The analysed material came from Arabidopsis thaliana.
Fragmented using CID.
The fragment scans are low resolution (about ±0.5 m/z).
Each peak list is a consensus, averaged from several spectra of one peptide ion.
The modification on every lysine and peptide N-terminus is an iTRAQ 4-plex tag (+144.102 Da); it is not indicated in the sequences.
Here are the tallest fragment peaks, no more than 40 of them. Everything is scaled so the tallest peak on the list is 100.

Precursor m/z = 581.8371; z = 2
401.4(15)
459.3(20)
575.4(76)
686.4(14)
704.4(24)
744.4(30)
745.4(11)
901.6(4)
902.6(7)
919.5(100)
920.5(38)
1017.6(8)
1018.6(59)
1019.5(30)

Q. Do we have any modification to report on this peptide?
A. No, none to report.

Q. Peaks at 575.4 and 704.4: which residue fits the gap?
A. A difference of 129.0 is observed; it matches glutamate (E), residue mass 129.0.

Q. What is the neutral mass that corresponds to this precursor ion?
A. The expression (m/z − 1.00728) × 2 evaluates to 1161.660 Da.

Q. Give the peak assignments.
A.
- y4, 575.4
- y5, 704.4
- y7, 919.5
- b3, 459.3
- b6, 744.4
- y5-H2O, 686.4
- y7-H2O, 901.6
- y7-NH3, 902.6
- b6 13C, 745.4
- y7 13C, 920.5

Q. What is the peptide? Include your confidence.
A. VTNEGVQK
Reliability: 99%
Competing matches: none in contention

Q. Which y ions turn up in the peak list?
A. y4, y5 and y7.

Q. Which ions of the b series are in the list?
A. b3 and b6.